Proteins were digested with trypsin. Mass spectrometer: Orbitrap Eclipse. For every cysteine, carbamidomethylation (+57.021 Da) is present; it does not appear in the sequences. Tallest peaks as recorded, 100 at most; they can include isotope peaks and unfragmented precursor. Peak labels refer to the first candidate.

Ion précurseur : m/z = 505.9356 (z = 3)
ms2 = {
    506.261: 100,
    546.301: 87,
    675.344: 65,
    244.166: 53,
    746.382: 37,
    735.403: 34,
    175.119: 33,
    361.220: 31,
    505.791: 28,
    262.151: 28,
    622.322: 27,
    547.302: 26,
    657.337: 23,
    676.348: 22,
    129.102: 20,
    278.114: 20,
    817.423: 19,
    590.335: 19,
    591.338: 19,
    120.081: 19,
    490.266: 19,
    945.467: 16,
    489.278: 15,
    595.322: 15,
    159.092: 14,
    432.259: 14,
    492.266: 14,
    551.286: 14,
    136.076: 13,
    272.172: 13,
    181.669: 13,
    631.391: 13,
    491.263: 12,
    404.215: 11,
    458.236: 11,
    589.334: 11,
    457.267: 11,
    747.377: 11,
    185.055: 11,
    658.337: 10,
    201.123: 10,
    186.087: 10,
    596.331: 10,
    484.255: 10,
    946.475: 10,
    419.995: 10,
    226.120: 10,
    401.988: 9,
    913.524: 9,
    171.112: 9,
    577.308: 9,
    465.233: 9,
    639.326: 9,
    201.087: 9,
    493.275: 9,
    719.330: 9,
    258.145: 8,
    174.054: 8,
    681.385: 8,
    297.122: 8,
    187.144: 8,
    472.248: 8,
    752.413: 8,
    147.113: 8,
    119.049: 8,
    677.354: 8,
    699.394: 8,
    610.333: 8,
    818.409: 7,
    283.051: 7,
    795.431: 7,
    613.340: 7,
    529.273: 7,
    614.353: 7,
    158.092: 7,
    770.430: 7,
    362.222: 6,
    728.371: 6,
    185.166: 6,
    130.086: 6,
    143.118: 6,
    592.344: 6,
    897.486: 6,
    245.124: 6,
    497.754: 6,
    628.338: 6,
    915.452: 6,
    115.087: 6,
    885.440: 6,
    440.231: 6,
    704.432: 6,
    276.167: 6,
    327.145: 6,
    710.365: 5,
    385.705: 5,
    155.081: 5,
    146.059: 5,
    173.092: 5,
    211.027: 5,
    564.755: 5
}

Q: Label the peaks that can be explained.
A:
a2+ 143.118
y1-NH3+ 158.092
immonium W 159.092
b2+ 171.112
int. AE-CO 173.092
y1+ 175.119
int. GQ 186.087
int. AE 201.087
a3+ 244.166
y2-NH3+ 245.124
y2+ 262.151
y3+ 361.220
y3+ isotope 362.222
b4-H2O+ 440.231
b4+ 458.236
y4-NH3+ 472.248
y4+ 489.278
y5-NH3+ 529.273
y5+ 546.301
y5+ isotope 547.302
b6-H2O+ 610.333
b6+ 628.338
y6-H2O+ 657.337
y6-H2O+ isotope 658.337
y6+ 675.344
y6+ isotope 676.348
y6+ 2nd isotope 677.354
b7-H2O+ 681.385
b7+ 699.394
y7-H2O+ 728.371
y7+ 746.382
b8-H2O+ 752.413
b8+ 770.430
y8+ 817.423
y10+ 945.467
y10+ isotope 946.475

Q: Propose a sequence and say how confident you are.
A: IGTWIGAAAEGQVSR
P(correct): 99%

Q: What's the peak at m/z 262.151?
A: That's y2+ at m/z 262.151, in other words the last 2 residues (SR), charge 1+.

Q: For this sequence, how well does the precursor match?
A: Calculation gives m/z 505.9353, hence an error of +0.5 ppm.

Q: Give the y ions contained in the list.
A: y1, y2, y3, y4, y5, y6, y7, y8 and y10.